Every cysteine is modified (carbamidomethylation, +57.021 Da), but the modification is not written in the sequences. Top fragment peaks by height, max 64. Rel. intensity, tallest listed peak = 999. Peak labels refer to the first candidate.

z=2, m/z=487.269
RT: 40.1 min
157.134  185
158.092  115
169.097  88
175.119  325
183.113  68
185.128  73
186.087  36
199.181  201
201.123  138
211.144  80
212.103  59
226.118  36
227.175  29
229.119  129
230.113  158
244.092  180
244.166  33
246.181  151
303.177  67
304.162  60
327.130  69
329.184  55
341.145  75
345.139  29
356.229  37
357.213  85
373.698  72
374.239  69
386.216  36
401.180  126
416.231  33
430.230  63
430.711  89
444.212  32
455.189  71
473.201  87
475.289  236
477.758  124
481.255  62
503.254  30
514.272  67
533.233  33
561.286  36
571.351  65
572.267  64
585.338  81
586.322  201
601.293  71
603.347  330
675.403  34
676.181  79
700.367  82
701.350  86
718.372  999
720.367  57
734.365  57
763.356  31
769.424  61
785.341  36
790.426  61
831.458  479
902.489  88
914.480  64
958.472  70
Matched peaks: 246.181 (y2) | 374.239 (y3) | 475.289 (y4) | 603.347 (y5) | 718.372 (y6) | 831.458 (y7) | 416.231 (y7++) | 902.489 (y8) | 356.229 (y3-H2O) | 357.213 (y3-NH3) | 585.338 (y5-H2O) | 586.322 (y5-NH3) | 700.367 (y6-H2O) | 701.350 (y6-NH3) | 157.134 (int(AL-CO)) | 185.128 (int(AL)) | 201.123 (int(LD-CO)) | 212.103 (int(QT-H2O)) | 229.119 (int(LD)) | 230.113 (int(QT)) | 244.092 (int(DQ)) | 327.130 (int(DQT-H2O)) | 329.184 (int(TQV)) | 345.139 (int(DQT)) | 473.201 (int(DQTQ))
Top candidate: AALDQTQVK (near certain, 99%)
Elemental formula: C41H72N12O15
Calculated mass: 972.5240 Da
Intensity explained: 59%
Bond coverage: 7 of 8
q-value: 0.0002
Protein: FeS assembly protein SufB (sufB, Q5LRV0)

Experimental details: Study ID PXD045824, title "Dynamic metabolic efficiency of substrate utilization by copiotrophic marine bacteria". Species in the dataset: Alteromonas macleodii and Ruegeria pomeroyi DSS-3. Experimental condition: strain: DSS-3; material: cells; medium: acetate. enzyme=trypsin. Data were collected on Orbitrap Fusion.